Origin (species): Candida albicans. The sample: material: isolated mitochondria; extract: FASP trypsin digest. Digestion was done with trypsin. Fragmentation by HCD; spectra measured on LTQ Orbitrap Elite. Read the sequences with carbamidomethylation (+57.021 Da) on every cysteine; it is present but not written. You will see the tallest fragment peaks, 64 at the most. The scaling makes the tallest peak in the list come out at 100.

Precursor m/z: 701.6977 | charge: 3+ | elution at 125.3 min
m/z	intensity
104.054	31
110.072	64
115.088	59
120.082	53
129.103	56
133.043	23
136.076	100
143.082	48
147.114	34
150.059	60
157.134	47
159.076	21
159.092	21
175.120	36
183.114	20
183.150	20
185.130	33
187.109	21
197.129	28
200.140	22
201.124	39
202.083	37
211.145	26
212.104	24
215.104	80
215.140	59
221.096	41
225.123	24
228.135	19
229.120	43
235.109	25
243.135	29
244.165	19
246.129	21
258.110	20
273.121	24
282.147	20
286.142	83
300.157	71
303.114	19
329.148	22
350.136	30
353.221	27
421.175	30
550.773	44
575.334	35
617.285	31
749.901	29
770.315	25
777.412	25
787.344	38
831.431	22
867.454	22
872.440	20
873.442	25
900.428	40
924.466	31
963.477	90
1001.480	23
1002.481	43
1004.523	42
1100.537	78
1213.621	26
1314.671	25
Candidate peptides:
- AAIDAYALTLHGEMAPFGVR: 0.99
Share of listed intensity explained: 40%
Backbone bonds with an ion: 11 of 19
From protein: Ayr2p (AYR2, A0A1D8PQ42)
Order taken from the database: D4-A5, A7-L8, G12-E13, M14-A15, P16-V19
Assigned peaks: immonium M (104.054); immonium H (110.072); a2 (115.088); immonium F (120.082); immonium Y (136.076); b2 (143.082); y1 (175.120); internal AID (300.157); internal DAY (350.136); internal DAYA (421.175); y10²⁺ (550.773); y5 (575.334); y14²⁺ (749.901); y7 (777.412); y15²⁺ (831.431); y17²⁺ (924.466); y9 (963.477); y10 (1100.537); y11 (1213.621); y12 (1314.671)